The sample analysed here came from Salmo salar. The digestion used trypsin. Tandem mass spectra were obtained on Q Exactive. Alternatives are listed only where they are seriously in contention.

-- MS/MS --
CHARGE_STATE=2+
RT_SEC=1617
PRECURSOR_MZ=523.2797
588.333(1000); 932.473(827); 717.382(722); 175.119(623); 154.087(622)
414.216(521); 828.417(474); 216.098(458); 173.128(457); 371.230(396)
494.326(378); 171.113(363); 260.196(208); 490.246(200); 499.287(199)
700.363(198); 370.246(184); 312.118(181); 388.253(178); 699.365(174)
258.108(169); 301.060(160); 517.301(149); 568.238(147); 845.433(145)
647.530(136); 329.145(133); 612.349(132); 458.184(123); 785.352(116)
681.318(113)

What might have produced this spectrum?
LSQEAEQLK (confidence 99%)

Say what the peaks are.
a2 (173.128); internal SQ (216.098); internal QE (258.108); y2 (260.196); internal QEA (329.145); y3-H2O (370.246); y3-NH3 (371.230); y3 (388.253); y7-H2O^2+ (414.216); internal QEAE (458.184); y4-H2O (499.287); y4 (517.301); y5 (588.333); y6-H2O (699.365); y6-NH3 (700.363); y6 (717.382); y7-NH3 (828.417); y7 (845.433); y8 (932.473)

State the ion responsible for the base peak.
Peak m/z 588.333 -> y5: the last 5 residues (AEQLK), charge 1+.

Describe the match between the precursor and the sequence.
Using the theoretical m/z of 523.2798, one obtains an error of -0.3 ppm.